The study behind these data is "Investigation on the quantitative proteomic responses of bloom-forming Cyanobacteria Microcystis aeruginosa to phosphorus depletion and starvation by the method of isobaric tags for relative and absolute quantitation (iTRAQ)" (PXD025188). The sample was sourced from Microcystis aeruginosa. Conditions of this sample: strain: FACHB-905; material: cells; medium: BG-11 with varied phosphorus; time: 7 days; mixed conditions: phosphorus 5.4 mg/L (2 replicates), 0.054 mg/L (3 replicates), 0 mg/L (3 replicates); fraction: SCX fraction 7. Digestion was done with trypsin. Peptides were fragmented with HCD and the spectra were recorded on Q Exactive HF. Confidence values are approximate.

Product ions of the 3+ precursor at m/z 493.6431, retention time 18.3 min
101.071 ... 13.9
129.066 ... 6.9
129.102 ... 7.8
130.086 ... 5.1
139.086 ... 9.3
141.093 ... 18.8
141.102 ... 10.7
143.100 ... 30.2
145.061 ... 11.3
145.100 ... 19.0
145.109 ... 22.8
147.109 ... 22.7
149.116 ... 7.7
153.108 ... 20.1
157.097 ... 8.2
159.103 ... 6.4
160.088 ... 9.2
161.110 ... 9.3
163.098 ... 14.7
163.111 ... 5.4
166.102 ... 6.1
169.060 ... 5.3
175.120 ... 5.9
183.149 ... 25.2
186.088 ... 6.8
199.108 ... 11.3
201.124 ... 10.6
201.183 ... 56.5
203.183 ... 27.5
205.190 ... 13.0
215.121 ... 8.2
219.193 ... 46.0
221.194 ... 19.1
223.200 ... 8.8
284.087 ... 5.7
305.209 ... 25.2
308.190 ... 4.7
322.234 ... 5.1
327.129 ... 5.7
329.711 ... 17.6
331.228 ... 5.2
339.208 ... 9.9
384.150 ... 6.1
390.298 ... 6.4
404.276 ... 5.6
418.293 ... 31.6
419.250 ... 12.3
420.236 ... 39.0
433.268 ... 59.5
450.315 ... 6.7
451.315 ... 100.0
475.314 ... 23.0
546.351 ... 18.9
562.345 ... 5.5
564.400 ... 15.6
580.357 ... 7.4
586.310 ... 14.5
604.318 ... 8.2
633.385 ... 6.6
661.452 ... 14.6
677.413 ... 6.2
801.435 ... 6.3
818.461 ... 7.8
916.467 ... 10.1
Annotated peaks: y1+ +K[iTRAQ8plex] = 451.315, y2+ +I = 564.400, y3+ +P = 661.452, y3++ = 331.228, b1+ +[iTRAQ8plex]-Q = 433.268, b2+ +I = 546.351, b3+ +S = 633.385, b5+ +GQ = 818.461, b5-NH3+ = 801.435, imm Q = 101.071, intact tag = 305.209
Leading candidate: [iTRAQ8plex]-QISGQPIK[iTRAQ8plex] [secure, 99%]
Mods: an iTRAQ 8-plex tag on the N-terminus and an iTRAQ 8-plex tag on K8 | Elemental formula: C52[13C]14H115N17[15N]2O18 | Calculated mass: 1477.9078 Da | Precursor mass error: -0.2 ppm | Intensity explained: 27% | Backbone bonds with an ion: 6 of 7 | Source protein: Signal recognition particle protein (ffh, B0JYF2) | Protein positions: 263-270 | Organism: Microcystis aeruginosa | Order taken from the database: G4-Q5